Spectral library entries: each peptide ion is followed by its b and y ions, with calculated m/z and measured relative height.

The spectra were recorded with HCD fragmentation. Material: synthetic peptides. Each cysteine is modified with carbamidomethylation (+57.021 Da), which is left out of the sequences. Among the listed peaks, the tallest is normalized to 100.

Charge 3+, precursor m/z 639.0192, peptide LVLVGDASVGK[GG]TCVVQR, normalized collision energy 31
```
175.119=12 y1
213.160=100 b2
303.178=16 y2
326.244=29 b3
402.246=20 y3
425.312=2 b4
501.314=9 y4
502.769=4 y7^2
531.280=10 y8^2
580.814=11 y9^2
624.330=14 y10^2
659.848=11 y11^2
661.345=22 y5
717.362=8 y12^2
745.873=49 y13^2
762.393=49 y6
795.407=37 y14^2
851.949=36 y15^2
901.483=2 y16^2
1004.531=15 y7
1061.552=85 y8
1160.620=17 y9
1247.652=14 y10
1318.690=4 y11
1490.738=6 y13
```

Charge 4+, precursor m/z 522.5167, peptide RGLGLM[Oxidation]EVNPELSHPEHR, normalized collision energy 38
```
175.119=25 y1
249.163=1 b5^2
269.640=9 y4^2
312.178=39 y2
322.681=13 b6^2
327.214=4 b3
338.170=11 y5^2
367.853=5 y9^3
381.686=5 y6^2
384.235=35 b4
387.202=4 b7^2
438.228=9 y7^2
441.220=6 y3
497.319=100 b5
502.749=6 y8^2
538.273=99 y4
551.275=44 y9^2
608.297=10 y10^2
644.355=30 b6
675.332=22 y5
762.364=38 y6
773.397=43 b7
775.393=5 b14^2
872.466=2 b8
875.448=31 y7
986.509=5 b9
1004.491=10 y8
1101.544=9 y9
```

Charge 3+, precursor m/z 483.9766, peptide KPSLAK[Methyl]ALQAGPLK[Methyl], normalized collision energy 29
```
161.128=8 y1
226.155=2 b2
274.213=3 y2
412.274=1 b8^2
428.287=2 y4
477.311=1 y9^2
499.324=3 y5
512.829=3 y10^2
569.371=5 y11^2
612.887=21 y12^2
627.382=3 y6
645.401=2 b13^2
661.414=100 y13^2
740.466=2 y7
811.504=3 y8
953.614=1 y9
```

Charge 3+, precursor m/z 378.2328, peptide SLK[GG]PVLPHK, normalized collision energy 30
```
147.113=15 y1
191.116=7 y3^2
201.123=27 b2
222.134=5 b3^2
284.172=37 y2
297.192=2 y5^2
320.195=1 b5^2
345.719=15 y6^2
381.224=100 y3
443.261=32 b3
466.787=9 y7^2
494.309=21 y4
540.314=1 b4
593.377=9 y5
639.382=13 b5
690.430=37 y6
```

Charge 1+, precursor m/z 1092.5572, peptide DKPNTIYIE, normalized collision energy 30
```
244.129=20 b2
424.208=8 y3
455.225=20 b4
537.292=10 y4
556.273=35 b5
669.357=100 b6
832.420=85 b7
849.435=81 y7
945.504=57 b8
977.530=18 y8
```

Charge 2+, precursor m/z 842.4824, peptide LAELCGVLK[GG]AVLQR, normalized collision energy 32
```
175.119=21 y1
185.128=46 b2
303.178=22 y2
314.171=83 b3
416.262=42 y3
427.255=19 b4
515.330=25 y4
586.367=53 y5
587.286=5 b5
629.358=17 y10^2
644.307=5 b6
685.900=10 y11^2
743.376=18 b7
750.422=7 y12^2
828.505=58 y6
856.460=9 b8
941.589=85 y7
1040.657=22 y8
1097.679=96 y9
1257.710=100 y10
1268.703=7 b11
1370.794=22 y11
```

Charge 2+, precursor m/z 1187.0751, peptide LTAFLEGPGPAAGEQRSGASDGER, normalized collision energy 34
```
175.119=25 y1
215.139=3 b2
286.176=3 b3
361.183=100 y3
433.245=9 b4
476.210=3 y4
546.329=2 b5
563.242=2 y5
660.300=2 y13^2
691.301=4 y7
744.345=4 y15^2
772.856=3 y16^2
778.333=6 y8
821.382=7 y17^2
849.893=46 y18^2
914.414=2 y19^2
1044.491=4 y21^2
1062.492=5 y10
1130.533=1 y23^2
```

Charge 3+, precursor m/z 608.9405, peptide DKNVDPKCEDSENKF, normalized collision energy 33
```
166.086=12 y1
244.129=29 b2
294.181=15 y2
358.172=17 b3
408.224=10 y3
457.241=19 b4
479.227=2 b8^2
514.703=2 y8^2
543.748=2 b9^2
572.267=71 b5
578.751=9 y9^2
601.261=3 b10^2
624.299=10 y5
627.277=100 y10^2
644.777=2 b11^2
684.790=4 y11^2
709.299=3 b12^2
734.325=3 y12^2
739.326=5 y6
766.320=2 b13^2
791.346=10 y13^2
797.415=1 b7
868.368=4 y7
1028.399=12 y8
1156.494=1 y9
1253.547=1 y10
```

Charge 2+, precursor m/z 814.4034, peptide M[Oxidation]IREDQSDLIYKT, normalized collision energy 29
```
248.160=73 y2
261.127=1 b2
395.182=5 b6^2
411.224=53 y3
417.228=2 b3
438.698=2 b7^2
496.211=61 b8^2
524.308=8 y4
546.270=2 b4
552.753=29 b9^2
609.295=8 b10^2
637.392=12 y5
661.297=17 b5
690.827=3 b11^2
754.874=2 b12^2
789.356=4 b6
839.451=1 y7
876.388=3 b7
967.509=3 y8
991.415=70 b8
1104.499=70 b9
1217.583=100 b10
1380.646=53 b11
```

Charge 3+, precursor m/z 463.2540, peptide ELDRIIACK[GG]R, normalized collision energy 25
```
175.119=3 y1
243.134=2 b2
289.147=5 y3^2
314.177=2 b5^2
324.666=11 y4^2
381.208=3 y5^2
417.257=10 y2
514.262=2 b4
515.801=5 y7^2
573.314=43 y8^2
577.287=39 y3
627.346=11 b5
629.856=11 y9^2
648.325=100 y4
740.430=3 b6
761.409=7 y5
811.467=1 b7
```

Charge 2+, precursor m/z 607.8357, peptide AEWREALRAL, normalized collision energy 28
```
132.102=2 y1
201.087=4 b2
203.139=3 y2
359.240=2 y3
472.324=2 y4
506.770=16 b8^2
507.796=100 y8^2
542.288=4 b9^2
543.267=2 b4
543.361=6 y5
672.310=2 b5
672.404=7 y6
743.347=3 b6
856.431=4 b7
```

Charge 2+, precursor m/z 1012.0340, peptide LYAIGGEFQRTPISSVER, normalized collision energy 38
```
175.119=63 y1
277.155=100 b2
304.162=6 y2
348.192=61 b3
403.230=4 y3
490.262=7 y4
522.793=1 y9^2
577.294=13 y5
586.823=3 y10^2
660.357=15 y11^2
704.361=1 b7
724.878=1 y12^2
753.389=3 y13^2
787.431=39 y7
838.442=3 y15^2
873.960=4 y16^2
888.479=19 y8
955.492=3 y17^2
1135.589=6 b10
1236.637=3 b11
1446.774=3 b13
1848.949=4 b17
```

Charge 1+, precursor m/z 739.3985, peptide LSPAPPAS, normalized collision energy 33
```
274.140=10 y3
298.176=3 b3
369.213=2 b4
371.193=100 y4
442.230=1 y5
466.266=2 b5
539.282=6 y6
```

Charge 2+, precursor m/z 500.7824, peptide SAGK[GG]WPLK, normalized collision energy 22
```
147.113=25 y1
159.076=42 b2
216.098=6 b3
260.197=7 y2
357.250=42 y3
393.237=9 y5^2
421.748=69 y6^2
457.266=24 y7^2
458.236=25 b4
543.329=44 y4
644.315=32 b5
741.368=3 b6
785.467=12 y5
842.488=100 y6
854.452=24 b7
913.525=3 y7
```